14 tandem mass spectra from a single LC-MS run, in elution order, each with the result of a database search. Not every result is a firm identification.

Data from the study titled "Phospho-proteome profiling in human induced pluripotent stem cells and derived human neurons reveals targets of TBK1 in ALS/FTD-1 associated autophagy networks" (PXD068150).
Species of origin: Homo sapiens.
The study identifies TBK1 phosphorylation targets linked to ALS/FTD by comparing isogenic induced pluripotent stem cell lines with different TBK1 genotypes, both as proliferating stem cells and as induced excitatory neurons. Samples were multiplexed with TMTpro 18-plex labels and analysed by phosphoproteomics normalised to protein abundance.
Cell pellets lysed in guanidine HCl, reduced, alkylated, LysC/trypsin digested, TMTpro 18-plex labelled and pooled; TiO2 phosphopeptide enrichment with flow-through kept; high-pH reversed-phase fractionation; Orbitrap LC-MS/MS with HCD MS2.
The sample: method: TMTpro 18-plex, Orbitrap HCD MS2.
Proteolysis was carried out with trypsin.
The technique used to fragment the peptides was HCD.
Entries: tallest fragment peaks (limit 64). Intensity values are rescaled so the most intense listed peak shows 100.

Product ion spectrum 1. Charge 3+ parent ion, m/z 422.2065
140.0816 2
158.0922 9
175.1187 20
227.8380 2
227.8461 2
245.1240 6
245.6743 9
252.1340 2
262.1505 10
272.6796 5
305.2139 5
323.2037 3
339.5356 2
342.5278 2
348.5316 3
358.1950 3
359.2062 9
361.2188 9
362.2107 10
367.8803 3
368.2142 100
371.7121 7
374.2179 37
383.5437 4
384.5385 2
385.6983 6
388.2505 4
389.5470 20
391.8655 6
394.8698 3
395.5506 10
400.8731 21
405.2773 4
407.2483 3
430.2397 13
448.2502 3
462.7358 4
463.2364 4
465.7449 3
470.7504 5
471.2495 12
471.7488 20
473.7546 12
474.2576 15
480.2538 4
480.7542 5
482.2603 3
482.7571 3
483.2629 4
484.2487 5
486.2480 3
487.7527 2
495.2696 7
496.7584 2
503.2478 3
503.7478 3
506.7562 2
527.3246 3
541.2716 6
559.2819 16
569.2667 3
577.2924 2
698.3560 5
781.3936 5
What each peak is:
- 400.87: parent-64^3
- 175.12: y1
- 389.55: parent-98^3
- 559.28: y5-98
- 430.24: y4-98
- 262.15: y2
- 158.09: y1-17
- 361.22: y3
- 245.12: y2-17
- 305.21: cleaved tag
- 358.20: y6-98^2
- 496.76: b6-98^2
Peptide candidates:
  (tmtpro)-M(ox)RES(ph)VSR, 0.99
Species: Homo sapiens

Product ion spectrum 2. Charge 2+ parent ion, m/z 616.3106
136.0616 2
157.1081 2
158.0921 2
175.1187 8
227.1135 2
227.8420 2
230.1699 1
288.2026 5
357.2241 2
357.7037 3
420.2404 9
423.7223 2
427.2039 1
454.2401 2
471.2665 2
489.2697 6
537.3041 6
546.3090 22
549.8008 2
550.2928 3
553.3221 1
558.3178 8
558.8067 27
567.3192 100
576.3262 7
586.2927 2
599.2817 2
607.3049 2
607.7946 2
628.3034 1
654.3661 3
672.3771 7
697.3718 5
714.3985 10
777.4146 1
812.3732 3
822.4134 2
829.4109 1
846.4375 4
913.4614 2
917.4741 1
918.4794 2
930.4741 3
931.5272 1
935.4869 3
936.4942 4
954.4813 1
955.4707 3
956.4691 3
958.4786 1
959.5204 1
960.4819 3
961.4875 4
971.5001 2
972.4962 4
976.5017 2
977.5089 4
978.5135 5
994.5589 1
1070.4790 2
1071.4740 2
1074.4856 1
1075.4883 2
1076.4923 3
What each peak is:
- 567.32: parent-98^2
- 714.40: y6-98
- 420.24: b1
- 175.12: y1
- 288.20: y2
- 846.44: b5-98
- 357.70: y6-98^2
- 812.37: y6
- 471.27: y4-98
- 357.22: y3-98
- 158.09: y1-17
- 607.79: parent-17^2
- 423.72: b5-98^2
- 607.30: parent-18^2
- 157.11: y1-18
- 959.52: b6-98
- 777.41: b4
Peptide candidates:
  (tmtpro)-DSRNS(ph)LR, 0.99
Species: Homo sapiens

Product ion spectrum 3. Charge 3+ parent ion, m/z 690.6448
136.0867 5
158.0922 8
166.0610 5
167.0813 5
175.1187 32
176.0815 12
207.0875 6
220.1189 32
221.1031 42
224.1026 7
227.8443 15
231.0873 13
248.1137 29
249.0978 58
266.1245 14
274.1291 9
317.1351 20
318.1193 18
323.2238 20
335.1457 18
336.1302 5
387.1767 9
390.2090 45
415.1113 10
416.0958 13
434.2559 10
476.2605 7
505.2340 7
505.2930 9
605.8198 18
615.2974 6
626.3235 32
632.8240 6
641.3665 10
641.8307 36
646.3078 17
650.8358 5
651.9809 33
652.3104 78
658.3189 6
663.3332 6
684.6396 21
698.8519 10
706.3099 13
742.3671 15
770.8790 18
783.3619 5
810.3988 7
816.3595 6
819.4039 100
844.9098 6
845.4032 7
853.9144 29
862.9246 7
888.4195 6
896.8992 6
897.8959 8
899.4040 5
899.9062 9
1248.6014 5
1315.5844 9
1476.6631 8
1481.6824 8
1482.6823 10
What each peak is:
- 819.40: y7
- 390.21: y3
- 175.12: y1
- 684.64: parent-18^3
- 706.31: y6
- 1315.58: y13-18
- 158.09: y1-17
- 505.23: y4
- 888.42: y8-18
Peptide candidates:
  (tmtpro)-QHS(ph)PGSADSLSNDSQR, 0.55
  (tmtpro)-QHSPGSADS(ph)LSNDSQR, 0.30
  another sequence or form, 0.15
The site of the modification is ambiguous.
Species: Homo sapiens

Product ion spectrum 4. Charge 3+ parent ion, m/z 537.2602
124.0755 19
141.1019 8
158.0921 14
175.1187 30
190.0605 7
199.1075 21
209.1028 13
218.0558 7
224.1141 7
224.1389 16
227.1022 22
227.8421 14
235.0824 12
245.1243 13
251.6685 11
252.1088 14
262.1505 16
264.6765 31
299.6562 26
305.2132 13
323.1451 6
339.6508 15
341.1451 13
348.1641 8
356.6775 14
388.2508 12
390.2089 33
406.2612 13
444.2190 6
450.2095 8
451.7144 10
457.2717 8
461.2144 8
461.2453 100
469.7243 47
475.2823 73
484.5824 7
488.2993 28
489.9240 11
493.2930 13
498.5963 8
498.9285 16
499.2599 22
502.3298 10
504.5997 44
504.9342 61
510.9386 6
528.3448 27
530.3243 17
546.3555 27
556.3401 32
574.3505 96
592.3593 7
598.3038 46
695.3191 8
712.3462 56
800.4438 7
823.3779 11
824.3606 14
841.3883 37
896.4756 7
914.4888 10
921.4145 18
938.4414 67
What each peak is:
- 461.25: y4
- 574.35: b3-98
- 475.28: b2-98
- 938.44: y8
- 504.93: parent-98^3 isotope
- 712.35: y6
- 469.72: y8^2
- 598.30: y5
- 504.60: parent-98^3
- 841.39: y7
- 390.21: y3
- 175.12: y1
- 299.66: y5^2
- 227.10: PE internal
- 199.11: PE-28 internal
- 921.41: y8-17
- 262.15: y2
- 824.36: y7-17
- 158.09: y1-17
- 356.68: y6^2
- 252.11: NH internal
- 341.15: PEN internal
- 209.10: HA internal
- 305.21: cleaved tag
- 406.26: b1
- 245.12: y2-17
- 823.38: y7-18
- 914.49: b6-98
- 461.21: y8-17^2
- 348.16: y6-17^2
- 695.32: y6-17
- 224.11: NH-28 internal
- 800.44: b5-98
- 323.15: NHA internal
- 444.22: y4-17
Peptide candidates:
  (tmtpro)-TS(ph)VPENHAQSR, 0.95
Species: Homo sapiens

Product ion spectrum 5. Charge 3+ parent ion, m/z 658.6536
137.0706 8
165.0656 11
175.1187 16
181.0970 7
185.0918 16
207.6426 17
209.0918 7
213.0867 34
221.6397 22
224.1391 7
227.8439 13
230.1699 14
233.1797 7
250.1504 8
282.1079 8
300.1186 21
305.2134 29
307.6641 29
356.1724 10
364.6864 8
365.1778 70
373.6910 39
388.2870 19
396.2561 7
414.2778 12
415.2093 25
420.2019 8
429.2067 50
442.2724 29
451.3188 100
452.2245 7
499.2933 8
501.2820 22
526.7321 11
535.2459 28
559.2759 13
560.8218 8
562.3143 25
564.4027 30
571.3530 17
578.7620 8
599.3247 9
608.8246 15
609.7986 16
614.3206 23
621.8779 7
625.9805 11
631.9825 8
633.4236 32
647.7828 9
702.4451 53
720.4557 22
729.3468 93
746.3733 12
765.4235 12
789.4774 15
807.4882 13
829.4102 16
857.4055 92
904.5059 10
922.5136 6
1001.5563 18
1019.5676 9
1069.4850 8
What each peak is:
- 451.32: y1
- 729.35: b4
- 857.41: b5
- 365.18: b4^2
- 429.21: b5^2
- 213.09: PD internal
- 633.42: y3-98
- 564.40: y2
- 442.27: b1
- 305.21: cleaved tag
- 307.66: b3^2
- 535.25: b7^2
- 614.32: b3
- 720.46: y4-98
- 221.64: b1^2
- 300.12: PDS internal
- 829.41: a5
- 185.09: PD-28 internal
- 807.49: y5-98
- 559.28: y7^2
- 414.28: a1
- 526.73: b7-17^2
- 356.17: b4-18^2
- 1019.57: y7-98
- 1069.49: b7
- 499.29: b2
- 250.15: b2^2
- 282.11: PDS-18 internal
- 578.76: b8^2
- 420.20: b5-18^2
- 922.51: y6-98
Peptide candidates:
  (tmtpro)-HGDDQPDSSS(ph)LK(tmtpro), 0.90
  (tmtpro)-HGDDQPDSS(ph)SLK(tmtpro), 0.10
The site of the modification is ambiguous.
Species: Homo sapiens

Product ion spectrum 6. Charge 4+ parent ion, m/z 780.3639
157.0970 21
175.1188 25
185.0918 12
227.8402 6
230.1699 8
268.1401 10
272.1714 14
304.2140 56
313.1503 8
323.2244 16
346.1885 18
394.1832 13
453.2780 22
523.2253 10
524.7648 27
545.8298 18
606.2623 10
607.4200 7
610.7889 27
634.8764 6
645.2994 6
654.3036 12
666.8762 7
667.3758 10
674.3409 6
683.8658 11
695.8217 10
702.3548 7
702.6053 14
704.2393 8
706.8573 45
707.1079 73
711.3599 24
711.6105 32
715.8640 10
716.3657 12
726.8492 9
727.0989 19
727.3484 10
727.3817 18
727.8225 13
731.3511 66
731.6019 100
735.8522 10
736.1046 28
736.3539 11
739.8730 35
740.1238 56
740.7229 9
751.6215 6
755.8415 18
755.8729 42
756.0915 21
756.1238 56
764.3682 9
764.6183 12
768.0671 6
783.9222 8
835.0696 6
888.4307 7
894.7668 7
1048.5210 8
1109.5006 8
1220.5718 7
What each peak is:
- 756.12: parent-98^4 isotope
- 304.21: y2^2
- 755.87: parent-98^4
- 524.76: b6^2
- 610.79: b8^2
- 175.12: y1
- 453.28: y6-98^2
- 727.38: y12-98^2
- 346.19: b3^2
- 727.82: b10^2
- 654.30: b9^2
- 764.62: parent-64^4 isotope
- 683.87: y11-98^2
- 764.37: parent-64^4
- 783.92: y13-98^2
- 1048.52: b6
- 607.42: y2
- 1220.57: b8
- 674.34: b3-17
- 645.30: b9-18^2
Peptide candidates:
  (tmtpro)-RDDIEDGDSM(ox)ISSATSDT(ph)GSAK(tmtpro)R, 0.40
  (tmtpro)-RDDIEDGDSM(ox)ISSATSDTGS(ph)AK(tmtpro)R, 0.40
  (tmtpro)-RDDIEDGDSM(ox)ISSATS(ph)DTGSAK(tmtpro)R, 0.05
  another sequence or form, 0.15
The site of the modification is ambiguous.

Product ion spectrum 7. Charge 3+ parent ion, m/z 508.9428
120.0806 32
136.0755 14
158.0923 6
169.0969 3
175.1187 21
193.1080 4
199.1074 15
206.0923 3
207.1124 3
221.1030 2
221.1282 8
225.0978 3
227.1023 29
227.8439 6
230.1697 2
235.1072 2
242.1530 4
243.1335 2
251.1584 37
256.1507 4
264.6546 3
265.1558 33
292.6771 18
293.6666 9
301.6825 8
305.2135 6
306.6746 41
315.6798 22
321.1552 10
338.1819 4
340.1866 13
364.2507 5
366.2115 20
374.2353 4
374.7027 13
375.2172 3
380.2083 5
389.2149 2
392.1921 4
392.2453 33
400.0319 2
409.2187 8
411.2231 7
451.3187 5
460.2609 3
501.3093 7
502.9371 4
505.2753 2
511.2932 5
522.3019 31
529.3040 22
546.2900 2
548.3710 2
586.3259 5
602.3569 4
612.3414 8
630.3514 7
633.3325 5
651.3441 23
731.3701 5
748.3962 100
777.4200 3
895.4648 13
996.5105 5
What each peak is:
- 748.40: y6
- 306.67: b3-18^2
- 265.16: b2^2
- 392.25: b1
- 120.08: imm F
- 522.30: y4
- 227.10: PE internal
- 651.34: y5
- 315.68: b3^2
- 529.30: b2
- 175.12: y1
- 199.11: PE-28 internal
- 136.08: imm Y
- 374.70: y6^2
- 895.46: y7
- 340.19: PEL internal
- 321.16: y2-17
- 612.34: b3-18
- 409.22: y3
- 630.35: b3
- 411.22: PELA internal
- 501.31: a2
- 305.21: cleaved tag
- 158.09: y1-17
- 364.25: a1
- 633.33: y5-18
- 731.37: y6-17
- 380.21: b4-18^2
- 996.51: y8
- 511.29: b2-18
- 602.36: a3
- 338.18: y2
- 256.15: b2-18^2
- 502.94: parent-18^3
- 392.19: y3-17
- 777.42: b4
- 207.11: AY-28 internal
- 505.28: y4-17
- 389.21: b4^2
- 243.13: EL internal
- 235.11: AY internal
Peptide candidates:
  (tmtpro)-SHTFPELAYR, 0.99
Species: Homo sapiens

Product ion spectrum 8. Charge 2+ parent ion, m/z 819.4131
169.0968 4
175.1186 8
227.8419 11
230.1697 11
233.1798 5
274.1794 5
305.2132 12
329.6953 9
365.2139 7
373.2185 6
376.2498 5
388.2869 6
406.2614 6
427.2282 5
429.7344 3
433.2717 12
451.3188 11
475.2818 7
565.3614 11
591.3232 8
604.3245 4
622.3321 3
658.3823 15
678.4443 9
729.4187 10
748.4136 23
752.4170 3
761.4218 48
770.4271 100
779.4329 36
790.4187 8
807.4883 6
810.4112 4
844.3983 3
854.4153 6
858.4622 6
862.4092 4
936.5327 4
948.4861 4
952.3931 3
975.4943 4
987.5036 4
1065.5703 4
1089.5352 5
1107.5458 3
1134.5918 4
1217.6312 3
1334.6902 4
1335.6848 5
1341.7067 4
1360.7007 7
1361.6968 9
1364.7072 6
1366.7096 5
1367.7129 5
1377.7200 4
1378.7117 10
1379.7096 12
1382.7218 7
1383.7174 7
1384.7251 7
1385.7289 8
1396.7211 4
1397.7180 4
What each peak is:
- 770.43: parent-98^2
- 305.21: cleaved tag
- 451.32: y1
- 565.36: y2
- 678.44: y3
- 475.28: b2-98
- 406.26: b1
- 807.49: y4
- 1089.54: b7-98
- 1065.57: y6
- 1134.59: y7-98
- 936.53: y5
- 810.41: parent-18^2
- 604.32: b3-98
- 862.41: b5-98
- 975.49: b6-98
Peptide candidates:
  (tmtpro)-TS(ph)EEELNK(tmtpro), 0.90
Species: Homo sapiens

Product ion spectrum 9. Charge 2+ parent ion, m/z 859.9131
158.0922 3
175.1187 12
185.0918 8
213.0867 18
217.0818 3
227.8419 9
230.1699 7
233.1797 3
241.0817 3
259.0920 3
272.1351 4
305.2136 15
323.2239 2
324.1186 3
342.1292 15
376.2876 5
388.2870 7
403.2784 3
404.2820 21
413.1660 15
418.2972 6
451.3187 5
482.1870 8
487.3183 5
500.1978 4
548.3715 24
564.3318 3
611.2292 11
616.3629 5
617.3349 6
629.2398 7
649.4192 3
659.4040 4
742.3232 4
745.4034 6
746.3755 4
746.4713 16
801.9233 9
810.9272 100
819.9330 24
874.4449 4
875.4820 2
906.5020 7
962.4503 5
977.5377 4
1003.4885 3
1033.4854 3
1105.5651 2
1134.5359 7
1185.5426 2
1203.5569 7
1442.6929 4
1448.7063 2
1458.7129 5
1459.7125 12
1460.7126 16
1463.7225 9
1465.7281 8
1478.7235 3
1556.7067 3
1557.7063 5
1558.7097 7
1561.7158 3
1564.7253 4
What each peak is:
- 810.93: parent-98^2
- 305.21: cleaved tag
- 175.12: y1
- 1134.54: y10
- 418.30: b1
- 617.33: y5
- 487.32: b2-98
- 962.45: y8
- 659.40: b4-98
- 746.38: y6
- 272.14: y2-17
- 1033.49: y9
- 158.09: y1-17
- 875.48: b6-98
- 1105.57: b8-98
- 1185.54: b8-18
Peptide candidates:
  (tmtpro)-LS(ph)TASEETVQNR, 0.90
Species: Homo sapiens

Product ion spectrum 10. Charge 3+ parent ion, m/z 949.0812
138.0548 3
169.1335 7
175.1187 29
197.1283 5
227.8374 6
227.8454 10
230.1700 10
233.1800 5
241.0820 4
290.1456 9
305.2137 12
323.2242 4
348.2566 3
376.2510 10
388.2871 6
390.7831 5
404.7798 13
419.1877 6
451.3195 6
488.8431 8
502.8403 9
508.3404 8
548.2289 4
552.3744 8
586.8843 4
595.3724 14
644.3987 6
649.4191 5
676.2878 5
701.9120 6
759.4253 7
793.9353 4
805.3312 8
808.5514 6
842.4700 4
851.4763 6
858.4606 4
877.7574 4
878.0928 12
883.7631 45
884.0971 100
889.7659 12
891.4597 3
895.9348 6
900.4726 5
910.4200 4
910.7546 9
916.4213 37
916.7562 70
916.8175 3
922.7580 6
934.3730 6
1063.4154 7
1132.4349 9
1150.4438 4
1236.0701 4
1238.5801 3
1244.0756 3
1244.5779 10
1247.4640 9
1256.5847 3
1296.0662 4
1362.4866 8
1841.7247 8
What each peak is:
- 916.76: parent-98^3 isotope
- 916.42: parent-98^3
- 175.12: y1
- 404.78: b2^2
- 305.21: cleaved tag
- 376.25: b1
- 502.84: b4^2
- 1247.46: y10-98
- 1132.43: y9-98
- 290.15: y2
- 1362.49: y11-98
- 552.37: b5^2
- 805.33: y6
- 1063.42: y8
- 759.43: b9-98^2
- 701.91: b8-98^2
- 419.19: y3
- 808.55: b2
- 644.40: b7-98^2
- 934.37: y7
- 676.29: y5
- 586.88: b6-98^2
- 548.23: y4
- 348.26: a1
Peptide candidates:
  (tmtpro)-AK(tmtpro)PVVS(ph)DDDS(ph)EEEQEEDR, 0.99
Species: Homo sapiens

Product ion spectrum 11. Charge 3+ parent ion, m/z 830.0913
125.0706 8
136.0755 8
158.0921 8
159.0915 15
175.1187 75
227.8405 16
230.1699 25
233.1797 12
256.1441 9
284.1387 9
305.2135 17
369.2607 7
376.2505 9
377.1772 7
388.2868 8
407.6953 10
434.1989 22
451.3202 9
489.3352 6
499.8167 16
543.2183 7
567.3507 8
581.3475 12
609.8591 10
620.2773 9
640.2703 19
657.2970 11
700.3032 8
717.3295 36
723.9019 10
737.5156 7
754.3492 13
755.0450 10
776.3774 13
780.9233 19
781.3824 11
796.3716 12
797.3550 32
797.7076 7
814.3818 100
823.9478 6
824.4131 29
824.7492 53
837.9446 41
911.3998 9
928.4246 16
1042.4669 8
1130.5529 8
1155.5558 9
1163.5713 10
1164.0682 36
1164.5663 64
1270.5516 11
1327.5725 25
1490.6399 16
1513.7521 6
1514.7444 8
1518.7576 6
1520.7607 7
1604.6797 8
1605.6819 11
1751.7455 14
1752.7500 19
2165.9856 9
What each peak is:
- 814.38: y7
- 175.12: y1
- 824.75: parent-17^3 isotope
- 837.94: b10^2
- 717.33: y6
- 797.36: y7-17
- 824.41: parent-17^3
- 1327.57: y13
- 434.20: y4
- 780.92: b9^2
- 1752.75: y16 isotope
- 640.27: PPWGSD internal
- 305.21: cleaved tag
- 499.82: b3^2
- 928.42: y8
- 1490.64: y14
- 159.09: imm W
- 1751.75: y16
- 581.35: b4^2
- 796.37: y7-18
- 1605.68: y15 isotope
- 1270.55: y12
- 723.90: b8^2
- 609.86: b5^2
- 407.70: y7^2
- 256.14: PW-28 internal
- 620.28: y5
- 911.40: y8-17
- 284.14: PW internal
- 1604.68: y15
- 158.09: y1-17
- 700.30: y6-17
- 136.08: imm Y
- 1042.47: y9
- 737.52: b1
- 377.18: y3
- 543.22: PWGSD internal
- 369.26: b1^2
Peptide candidates:
  (tmtpro)-K(tmtpro)FNYGGGNNNPPWGSDR, 0.99
Species: Homo sapiens

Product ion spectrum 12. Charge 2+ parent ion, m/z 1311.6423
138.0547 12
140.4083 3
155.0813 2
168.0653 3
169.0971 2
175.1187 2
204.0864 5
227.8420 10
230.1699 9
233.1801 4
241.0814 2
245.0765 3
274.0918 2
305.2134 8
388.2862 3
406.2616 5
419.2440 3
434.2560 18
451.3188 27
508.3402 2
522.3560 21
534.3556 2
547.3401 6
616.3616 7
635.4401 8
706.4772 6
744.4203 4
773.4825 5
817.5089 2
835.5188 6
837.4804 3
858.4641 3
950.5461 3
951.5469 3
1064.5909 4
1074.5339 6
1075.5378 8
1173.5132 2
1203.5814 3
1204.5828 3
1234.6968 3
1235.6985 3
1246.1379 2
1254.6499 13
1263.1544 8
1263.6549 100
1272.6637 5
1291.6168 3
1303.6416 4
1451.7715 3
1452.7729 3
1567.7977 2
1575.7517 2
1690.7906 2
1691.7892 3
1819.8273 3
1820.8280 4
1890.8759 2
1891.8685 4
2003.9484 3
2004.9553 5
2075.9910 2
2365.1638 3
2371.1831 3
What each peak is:
- 451.32: y1
- 522.36: y2
- 434.26: b1
- 635.44: y3
- 305.21: cleaved tag
- 1075.54: b7-98 isotope
- 616.36: b3-98
- 547.34: b2
- 706.48: y4
- 1074.53: b7-98
- 835.52: y5
- 406.26: a1
- 744.42: b4-98
- 1064.59: y7
- 951.55: y6 isotope
- 858.46: b5-98
- 1235.70: y9 isotope
- 1204.58: b8-98 isotope
- 950.55: y6
- 1234.70: y9
- 1203.58: b8-98
- 817.51: y5-18
Peptide candidates:
  (tmtpro)-ELS(ph)QNTDESGLNDEAIAK(tmtpro), 0.90
  (tmtpro)-ELSQNT(ph)DESGLNDEAIAK(tmtpro), 0.05
The site of the modification is ambiguous.
Species: Homo sapiens

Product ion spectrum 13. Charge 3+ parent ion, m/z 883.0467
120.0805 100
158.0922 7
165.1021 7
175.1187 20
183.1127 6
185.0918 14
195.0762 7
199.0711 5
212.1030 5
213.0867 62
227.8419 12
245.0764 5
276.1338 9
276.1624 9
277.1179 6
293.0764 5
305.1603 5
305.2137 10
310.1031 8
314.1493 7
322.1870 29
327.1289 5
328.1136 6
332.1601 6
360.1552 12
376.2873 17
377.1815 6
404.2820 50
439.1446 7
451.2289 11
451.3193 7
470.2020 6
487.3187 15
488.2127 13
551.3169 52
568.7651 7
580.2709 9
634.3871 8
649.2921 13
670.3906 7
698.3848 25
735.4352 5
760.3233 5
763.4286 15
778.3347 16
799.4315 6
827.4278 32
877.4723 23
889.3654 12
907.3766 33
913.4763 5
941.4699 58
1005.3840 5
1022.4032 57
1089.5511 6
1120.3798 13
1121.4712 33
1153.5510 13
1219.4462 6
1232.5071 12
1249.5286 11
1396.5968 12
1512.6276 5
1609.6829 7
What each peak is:
- 120.08: imm F
- 213.09: PD internal
- 941.47: b5
- 1022.40: y8-98
- 551.32: b2
- 404.28: b1
- 907.38: y7-98
- 1121.47: y9-98
- 827.43: b4
- 322.19: y2
- 698.38: b3
- 877.47: b5-64
- 175.12: y1
- 376.29: a1
- 778.33: y6-98
- 763.43: b4-64
- 487.32: b2-64
- 185.09: PD-28 internal
- 649.29: y5-98
- 1153.55: b7
- 1120.38: y8
- 488.21: FENP internal
- 1396.60: y11-98
- 360.16: PDF internal
- 1249.53: y10-98
- 451.23: y3
- 305.21: cleaved tag
- 580.27: y4
- 276.13: FQ internal
- 634.39: b3-64
- 670.39: a3
- 158.09: y1-17
- 1219.45: y9
- 277.12: FE internal
- 1089.55: b7-64
- 799.43: a4
- 913.48: a5
- 327.13: NPD internal
- 212.10: NP internal
- 245.08: DE internal
- 305.16: y2-17
Peptide candidates:
  (tmtpro)-VM(ox)FENPDFQVDEES(ph)EEFR, 0.99
Species: Homo sapiens

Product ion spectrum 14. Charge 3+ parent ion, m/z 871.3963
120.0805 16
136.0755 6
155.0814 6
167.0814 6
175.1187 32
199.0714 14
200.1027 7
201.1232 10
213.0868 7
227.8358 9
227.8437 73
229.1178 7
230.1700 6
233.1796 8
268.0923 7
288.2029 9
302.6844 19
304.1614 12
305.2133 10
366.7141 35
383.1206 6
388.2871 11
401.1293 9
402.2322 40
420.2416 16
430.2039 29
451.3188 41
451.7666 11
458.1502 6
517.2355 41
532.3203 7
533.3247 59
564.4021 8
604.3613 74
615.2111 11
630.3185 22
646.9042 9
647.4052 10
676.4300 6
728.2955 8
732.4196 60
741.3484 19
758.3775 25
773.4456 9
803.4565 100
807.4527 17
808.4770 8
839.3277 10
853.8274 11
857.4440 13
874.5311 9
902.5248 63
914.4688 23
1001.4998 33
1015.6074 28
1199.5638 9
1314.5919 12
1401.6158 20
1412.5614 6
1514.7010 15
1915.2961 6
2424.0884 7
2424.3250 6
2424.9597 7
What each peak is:
- 803.46: b5
- 604.36: b3
- 902.52: b6
- 732.42: b4
- 533.32: b2
- 517.24: y5-98
- 1001.50: y10-98
- 175.12: y1
- 430.20: y4-98
- 1015.61: b7
- 758.38: y7-98
- 914.47: y9-98
- 630.32: y6-98
- 420.24: b1
- 857.44: y8-98
- 304.16: y2
- 615.21: y5
- 839.33: y7-17
- 201.12: LS internal
- 305.21: cleaved tag
- 874.53: a6
- 728.30: y6
- 200.10: AQ internal
- 1412.56: y13-98
Peptide candidates:
  (tmtpro)-DLAQAVLSDS(ph)ESGVQLSGS(ph)ER, 0.75
  (tmtpro)-DLAQAVLS(ph)DSESGVQLSGS(ph)ER, 0.20
The site of the modification is ambiguous.
Species: Homo sapiens